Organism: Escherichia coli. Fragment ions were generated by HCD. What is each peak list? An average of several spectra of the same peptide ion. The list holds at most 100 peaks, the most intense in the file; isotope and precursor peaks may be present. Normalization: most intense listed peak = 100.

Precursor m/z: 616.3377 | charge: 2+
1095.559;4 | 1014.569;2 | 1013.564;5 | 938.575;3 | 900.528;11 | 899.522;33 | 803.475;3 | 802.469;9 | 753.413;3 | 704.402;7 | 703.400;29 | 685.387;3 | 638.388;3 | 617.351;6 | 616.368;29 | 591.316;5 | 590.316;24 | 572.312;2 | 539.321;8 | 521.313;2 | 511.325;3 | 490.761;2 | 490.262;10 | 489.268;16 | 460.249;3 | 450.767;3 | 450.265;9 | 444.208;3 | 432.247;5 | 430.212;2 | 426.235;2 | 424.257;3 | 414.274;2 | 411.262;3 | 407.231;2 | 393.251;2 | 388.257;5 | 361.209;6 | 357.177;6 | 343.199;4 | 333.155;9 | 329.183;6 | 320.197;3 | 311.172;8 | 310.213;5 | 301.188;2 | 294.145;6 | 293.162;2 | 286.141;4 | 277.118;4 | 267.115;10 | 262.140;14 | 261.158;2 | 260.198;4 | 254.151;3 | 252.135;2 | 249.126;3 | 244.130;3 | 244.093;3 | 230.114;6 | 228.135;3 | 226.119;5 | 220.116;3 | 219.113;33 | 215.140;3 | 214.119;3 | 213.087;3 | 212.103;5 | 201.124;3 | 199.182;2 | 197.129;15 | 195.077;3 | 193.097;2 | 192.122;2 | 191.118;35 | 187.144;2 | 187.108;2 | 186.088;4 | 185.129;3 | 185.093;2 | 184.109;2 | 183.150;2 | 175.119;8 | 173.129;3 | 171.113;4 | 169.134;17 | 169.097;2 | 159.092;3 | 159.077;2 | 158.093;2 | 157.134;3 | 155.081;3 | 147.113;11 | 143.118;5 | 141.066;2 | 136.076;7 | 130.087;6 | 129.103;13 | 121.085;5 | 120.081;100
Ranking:
#1 FANPVLTGAVDK	confident, 99%
Modifications: none
Molecular formula: C56H90N14O17
Calculated monoisotopic mass: 1230.6608 Da
From protein: 2,3-bisphosphoglycerate-independent phosphoglycerate mutase (gpmI, P37689)
Location: 94-105
Organism: Escherichia coli
Peak annotations:
* 120.081 = Imm-F
* 121.085 = Imm-F iso1
* 129.103 = y1-H2O
* 130.087 = y1-NH3
* 141.066 = int TG-H2O
* 143.118 = int AV-CO
* 147.113 = y1
* 158.093 = int AN-CO
* 159.077 = int TG
* 169.134 = int PV-CO
* 171.113 = int AV
* 184.109 = int NP-CO
* 186.088 = int AN
* 187.144 = int LT-CO
* 191.118 = a2
* 192.122 = a2 iso1
* 197.129 = int PV
* 212.103 = int NP
* 215.140 = int LT
* 219.113 = b2
* 220.116 = b2 iso1
* 228.135 = int GAV
* 230.114 = int TGA
* 244.130 = y2-H2O
* 262.140 = y2
* 286.141 = int AVD
* 310.213 = int PVL
* 311.172 = int NPV
* 329.183 = int TGAV
* 333.155 = b3
* 343.199 = y3-H2O
* 361.209 = y3
* 411.262 = int PVLT
* 424.257 = int NPVL
* 430.212 = b4
* 432.247 = y4
* 450.265 = y9++
* 450.767 = y9++ iso1
* 489.268 = y5
* 539.321 = int PVLTGA
* 590.316 = y6
* 591.316 = y6 iso1
* 685.387 = y7-H2O
* 703.400 = y7
* 704.402 = y7 iso1
* 802.469 = y8
* 803.475 = y8 iso1
* 899.522 = y9
* 900.528 = y9 iso1
* 1013.564 = y10
* 1014.569 = y10 iso1